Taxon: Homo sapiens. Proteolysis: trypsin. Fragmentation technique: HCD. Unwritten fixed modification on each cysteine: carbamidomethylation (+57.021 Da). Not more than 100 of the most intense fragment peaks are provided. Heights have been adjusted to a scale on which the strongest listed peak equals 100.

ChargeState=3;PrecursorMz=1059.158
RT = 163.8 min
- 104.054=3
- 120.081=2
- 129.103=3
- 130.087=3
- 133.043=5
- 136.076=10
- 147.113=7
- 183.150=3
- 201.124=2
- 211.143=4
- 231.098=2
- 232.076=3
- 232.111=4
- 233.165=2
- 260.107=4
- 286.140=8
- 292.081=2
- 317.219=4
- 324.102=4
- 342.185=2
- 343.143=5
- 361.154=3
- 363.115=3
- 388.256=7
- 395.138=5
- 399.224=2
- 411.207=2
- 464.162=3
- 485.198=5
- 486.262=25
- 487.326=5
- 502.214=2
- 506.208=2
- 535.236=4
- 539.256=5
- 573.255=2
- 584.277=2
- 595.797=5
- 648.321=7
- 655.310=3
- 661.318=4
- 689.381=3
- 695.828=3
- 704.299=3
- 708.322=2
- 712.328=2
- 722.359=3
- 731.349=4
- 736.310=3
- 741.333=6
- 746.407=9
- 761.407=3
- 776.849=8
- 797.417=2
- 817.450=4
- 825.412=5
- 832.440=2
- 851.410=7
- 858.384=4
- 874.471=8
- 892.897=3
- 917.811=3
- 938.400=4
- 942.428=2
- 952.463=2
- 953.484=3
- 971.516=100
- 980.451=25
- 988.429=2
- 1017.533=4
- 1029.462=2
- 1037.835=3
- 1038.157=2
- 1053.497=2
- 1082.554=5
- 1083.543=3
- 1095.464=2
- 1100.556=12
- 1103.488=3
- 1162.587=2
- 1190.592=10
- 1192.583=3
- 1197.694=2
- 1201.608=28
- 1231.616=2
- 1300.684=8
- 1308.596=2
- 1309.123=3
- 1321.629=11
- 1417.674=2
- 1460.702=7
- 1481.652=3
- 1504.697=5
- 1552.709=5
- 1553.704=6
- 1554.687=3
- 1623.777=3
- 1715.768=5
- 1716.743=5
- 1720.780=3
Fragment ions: y1 +K at 147.113 | y3 +GI at 317.219 | y4 +A at 388.256 | y5 +V at 487.326 | y7 +SD at 689.381 | y8 +G at 746.407 | y9 +A at 817.450 | y10 +G at 874.471 | y11 +P at 971.516 | y11++ at 486.262 | y12 +E at 1100.556 | y13 +T at 1201.608 | y14 +V at 1300.684 | y15 +C at 1460.702 | y16 +Y at 1623.777 | b6 at 722.359 | b7 +E at 851.410 | b8 +E at 980.451 | b9++ +P at 539.256 | b10 +L at 1190.592 | b10++ at 595.797 | b11 +M at 1321.629 | b11++ at 661.318 | b12 +C at 1481.652 | b12++ at 741.333 | b13 +A at 1552.709 | b13++ at 776.849 | b14 +Y at 1715.768 | b14++ at 858.384 | b15++ +C at 938.400 | y1-H2O at 129.103 | y1-NH3 at 130.087 | y12-H2O at 1082.554 | y12-NH3 at 1083.543 | b17-H2O++ at 1029.462 | a8 at 952.463 | a10 at 1162.587 | int PL-CO at 183.150 | int VT at 201.124 | int PL at 211.143 | int TE at 231.098 | int CA at 232.076 | int CV-CO at 232.111 | int CV at 260.107 | int DVA at 286.140 | int MC at 292.081 | int YC at 324.102 | int PLM at 342.185 | int CVT-H2O at 343.143 | int CVT at 361.154 | int MCA at 363.115 | int CAY at 395.138 | int PGAGSD at 485.198 | int PLMC at 502.214 | int PLMCA at 573.255 | imm M at 104.054 | imm C(cam) at 133.043 | imm Y at 136.076 | b13 M+1 at 1553.704
Plausible peptides:
- YLGRMTEEPLMCAYCVTEPGAGSDVAGIK: 0.99
Mods: only the fixed ones | Chemical formula: C135H215N35O45S4 | Calculated mass: 3174.4494 Da | Bond coverage: 21 of 28 | Source protein: Medium-chain specific acyl-CoA dehydrogenase, mitochondrial (ACADM, P11310) | Measured neutral mass: 3174.452 Da | Order taken from the database: Y1-T6, S23-D24, G27-I28